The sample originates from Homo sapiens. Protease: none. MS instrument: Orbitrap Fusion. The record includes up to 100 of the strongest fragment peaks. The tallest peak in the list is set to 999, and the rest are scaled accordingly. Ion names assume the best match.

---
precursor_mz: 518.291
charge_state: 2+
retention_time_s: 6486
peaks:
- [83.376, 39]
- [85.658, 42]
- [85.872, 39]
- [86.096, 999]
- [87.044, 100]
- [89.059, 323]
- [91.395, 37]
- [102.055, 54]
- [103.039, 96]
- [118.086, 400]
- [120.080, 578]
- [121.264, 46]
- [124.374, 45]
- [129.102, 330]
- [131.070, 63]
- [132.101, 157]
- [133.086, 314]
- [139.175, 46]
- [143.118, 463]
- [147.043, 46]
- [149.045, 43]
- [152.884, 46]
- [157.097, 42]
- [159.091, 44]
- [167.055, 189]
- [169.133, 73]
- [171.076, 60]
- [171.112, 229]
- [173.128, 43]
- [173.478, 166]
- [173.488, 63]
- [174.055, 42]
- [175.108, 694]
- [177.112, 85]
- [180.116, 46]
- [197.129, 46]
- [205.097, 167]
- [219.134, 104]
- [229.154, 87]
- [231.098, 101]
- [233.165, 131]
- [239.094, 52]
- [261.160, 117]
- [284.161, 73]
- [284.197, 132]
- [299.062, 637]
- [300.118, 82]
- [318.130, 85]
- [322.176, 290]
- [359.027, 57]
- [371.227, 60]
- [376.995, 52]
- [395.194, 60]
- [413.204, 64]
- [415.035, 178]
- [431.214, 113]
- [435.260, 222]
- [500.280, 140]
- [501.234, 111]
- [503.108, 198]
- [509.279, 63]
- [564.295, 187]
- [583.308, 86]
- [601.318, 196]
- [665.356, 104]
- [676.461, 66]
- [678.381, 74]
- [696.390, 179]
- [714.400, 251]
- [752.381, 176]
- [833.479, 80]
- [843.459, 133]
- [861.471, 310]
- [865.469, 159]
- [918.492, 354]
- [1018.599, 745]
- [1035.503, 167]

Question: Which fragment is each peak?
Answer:
- 118.086: y1 +V
- 175.108: y2 +G
- 322.176: y3 +F
- 435.260: y4 +I
- 665.356: y6 +TE
- 752.381: y7 +S
- 865.469: y8 +L
- 171.112: b2 +GI
- 284.197: b3 +L
- 371.227: b4 +S
- 601.318: b6 +TE
- 714.400: b7 +I
- 861.471: b8 +F
- 918.492: b9 +G
- 157.097: y2-H2O
- 583.308: b6-H2O
- 696.390: b7-H2O
- 843.459: b8-H2O
- 143.118: a2
- 833.479: a8
- 509.279: precursor-H2O²⁺
- 205.097: int FG
- 231.098: int TE
- 233.165: int IF-CO
- 261.160: int IF
- 300.118: int STE-H2O
- 318.130: int STE
- 431.214: int LSTE
- 86.096: imm L/I
- 102.055: imm E
- 120.080: imm F

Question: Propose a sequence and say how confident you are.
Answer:
1. GILSTEIFGV	high

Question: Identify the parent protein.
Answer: Type 2 DNA topoisomerase 6 subunit B-like (TOP6BL, Q8N6T0), residues 84 to 93.

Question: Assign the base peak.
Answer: That's imm L/I at m/z 86.096, in other words the immonium ion of leucine or isoleucine.